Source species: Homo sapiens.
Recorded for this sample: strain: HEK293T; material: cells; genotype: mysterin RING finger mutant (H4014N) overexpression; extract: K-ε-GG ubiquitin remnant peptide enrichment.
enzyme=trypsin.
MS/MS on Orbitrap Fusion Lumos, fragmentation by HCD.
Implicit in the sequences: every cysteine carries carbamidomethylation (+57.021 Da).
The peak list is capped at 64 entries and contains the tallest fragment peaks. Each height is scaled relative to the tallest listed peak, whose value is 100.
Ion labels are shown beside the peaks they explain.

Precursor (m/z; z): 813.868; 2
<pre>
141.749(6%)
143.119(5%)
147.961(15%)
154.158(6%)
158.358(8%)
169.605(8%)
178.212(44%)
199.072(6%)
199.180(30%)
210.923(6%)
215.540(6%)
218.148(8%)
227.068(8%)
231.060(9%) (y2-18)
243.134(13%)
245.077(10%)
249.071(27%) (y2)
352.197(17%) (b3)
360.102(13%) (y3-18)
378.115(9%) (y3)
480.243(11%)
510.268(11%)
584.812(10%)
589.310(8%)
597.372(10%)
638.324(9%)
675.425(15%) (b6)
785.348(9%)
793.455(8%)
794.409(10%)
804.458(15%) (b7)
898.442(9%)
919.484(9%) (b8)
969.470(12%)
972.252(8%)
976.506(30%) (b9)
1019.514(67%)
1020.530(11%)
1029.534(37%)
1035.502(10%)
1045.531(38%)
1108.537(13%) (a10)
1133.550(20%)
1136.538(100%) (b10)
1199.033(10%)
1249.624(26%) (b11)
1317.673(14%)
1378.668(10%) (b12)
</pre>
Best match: TLHPLLEDGCIEDD
How sure: very strong, 99%
PTMs: only the fixed ones; Share of listed intensity explained: 37%; Bonds covered: 8 of 13; Source protein: E3 ubiquitin-protein ligase RNF213 (RNF213, Q63HN8); Protein's organism: Homo sapiens; Neutral mass: 1625.721 Da; Cleavage: one end was not made by the enzyme